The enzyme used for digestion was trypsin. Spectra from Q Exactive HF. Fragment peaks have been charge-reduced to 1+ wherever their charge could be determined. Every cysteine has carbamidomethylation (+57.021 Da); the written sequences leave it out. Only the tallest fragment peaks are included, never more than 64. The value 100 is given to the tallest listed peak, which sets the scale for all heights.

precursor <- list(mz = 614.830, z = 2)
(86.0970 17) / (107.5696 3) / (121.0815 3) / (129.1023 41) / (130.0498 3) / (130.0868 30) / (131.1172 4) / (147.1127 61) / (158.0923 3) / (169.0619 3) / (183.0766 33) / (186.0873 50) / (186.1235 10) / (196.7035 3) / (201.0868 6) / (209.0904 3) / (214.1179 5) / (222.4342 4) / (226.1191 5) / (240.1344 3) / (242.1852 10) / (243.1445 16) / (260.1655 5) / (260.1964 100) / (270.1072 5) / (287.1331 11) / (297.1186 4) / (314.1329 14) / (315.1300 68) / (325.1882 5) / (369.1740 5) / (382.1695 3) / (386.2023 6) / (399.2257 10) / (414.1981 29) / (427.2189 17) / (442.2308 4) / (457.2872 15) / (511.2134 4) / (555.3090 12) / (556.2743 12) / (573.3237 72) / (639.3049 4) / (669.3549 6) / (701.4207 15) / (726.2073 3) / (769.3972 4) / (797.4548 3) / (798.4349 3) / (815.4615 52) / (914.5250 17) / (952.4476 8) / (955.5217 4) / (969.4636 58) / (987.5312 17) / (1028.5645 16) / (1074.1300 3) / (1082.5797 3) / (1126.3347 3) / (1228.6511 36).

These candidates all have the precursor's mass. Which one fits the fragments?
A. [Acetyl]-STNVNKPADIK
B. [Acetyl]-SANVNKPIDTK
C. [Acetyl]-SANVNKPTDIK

Choice C, [Acetyl]-SANVNKPTDIK.

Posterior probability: 0.99
Interpreted peaks: y1 +K 147.1127; y2 +I 260.1964; y5 +PTD 573.3237; y6 +K 701.4207; y7 +N 815.4615; y8 +V 914.5250; y9 +N 1028.5645; b1 +[Acetyl]-S 130.0498; b2 +A 201.0868; b3 +N 315.1300; b4 +V 414.1981; b9 969.4636; y1-H2O 129.1023; y1-NH3 130.0868; y2-H2O 242.1852; y5-H2O 555.3090; y7-H2O 797.4548; y7-NH3 798.4349; y7-H2O^2 399.2257; y10-NH3 1082.5797; b2-H2O 183.0766; b3-H2O 297.1186; b5-NH3 511.2134; b6-NH3 639.3049; a3 287.1331; a4 386.2023; p 1228.6511; int(AN-CO) 158.0923; int(AN) 186.0873; int(NV-CO) 186.1235; int(NV) 214.1179; int(NK) 243.1445; int(PTD) 314.1329; int(PTDI) 427.2189; int(KPTD) 442.2308; immonium L/I 86.0970